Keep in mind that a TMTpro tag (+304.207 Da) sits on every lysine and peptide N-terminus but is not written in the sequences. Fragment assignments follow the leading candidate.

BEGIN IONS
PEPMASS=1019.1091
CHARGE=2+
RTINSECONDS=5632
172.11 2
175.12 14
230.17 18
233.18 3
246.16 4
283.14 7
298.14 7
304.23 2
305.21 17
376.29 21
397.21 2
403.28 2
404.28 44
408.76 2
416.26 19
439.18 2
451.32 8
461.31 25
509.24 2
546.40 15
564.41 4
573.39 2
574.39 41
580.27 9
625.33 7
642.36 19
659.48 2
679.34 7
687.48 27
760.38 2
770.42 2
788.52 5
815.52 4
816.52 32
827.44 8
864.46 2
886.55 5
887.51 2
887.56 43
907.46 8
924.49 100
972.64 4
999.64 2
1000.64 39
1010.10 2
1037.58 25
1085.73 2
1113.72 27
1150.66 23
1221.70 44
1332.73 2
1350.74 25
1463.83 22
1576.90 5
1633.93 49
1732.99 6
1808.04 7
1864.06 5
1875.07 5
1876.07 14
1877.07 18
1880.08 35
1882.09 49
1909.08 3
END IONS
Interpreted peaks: 175.12 is y1 +R | 246.16 is y2 +A | 416.26 is y4 +AV | 642.36 is y6 +PE | 770.42 is y7 +Q | 827.44 is y8 +G | 924.49 is y9 +P | 1037.58 is y10 +L | 1150.66 is y11 +L | 1221.70 is y12 +A | 1350.74 is y13 +E | 1463.83 is y14 +L | 1576.90 is y15 +L | 1633.93 is y16 +G | 404.28 is b1 +V | 461.31 is b2 +G | 574.39 is b3 +L | 687.48 is b4 +L | 816.52 is b5 +E | 887.56 is b6 +A | 1000.64 is b7 +L | 1113.72 is b8 +L | 625.33 is y6-NH3 | 907.46 is y9-NH3 | 1332.73 is y13-H2O | 376.29 is a1 | 546.40 is a3 | 659.48 is a4 | 788.52 is a5 | 972.64 is a7 | 1085.73 is a8 | 1010.10 is parent-H2O^2 | 283.14 is internal PGQ | 298.14 is internal PEA | 397.21 is internal PEAV | 509.24 is internal PGQPE | 580.27 is internal PGQPEA | 305.21 is whole tag
Top candidate: VGLLEALLPGQPEAVAR (99%)
Intensity explained: 78%; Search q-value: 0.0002; Precursor neutral mass: 2036.204 Da; Order taken from the database: P12-E13, A14-V15

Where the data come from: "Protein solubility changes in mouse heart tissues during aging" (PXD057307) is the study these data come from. Source organism: Mus musculus. Tissue fractions run on short SDS gels, in-gel trypsin digestion, 18-plex TMT labeling, pooled, basic pH reverse phase fractionation, nano C18 90 min gradient, Q Exactive HF data-dependent acquisition with HCD. Recorded for this sample: material: heart tissue; fraction: 40. The protein sample was treated with trypsin for digestion. Spectra were recorded on Q Exactive HF using HCD fragmentation.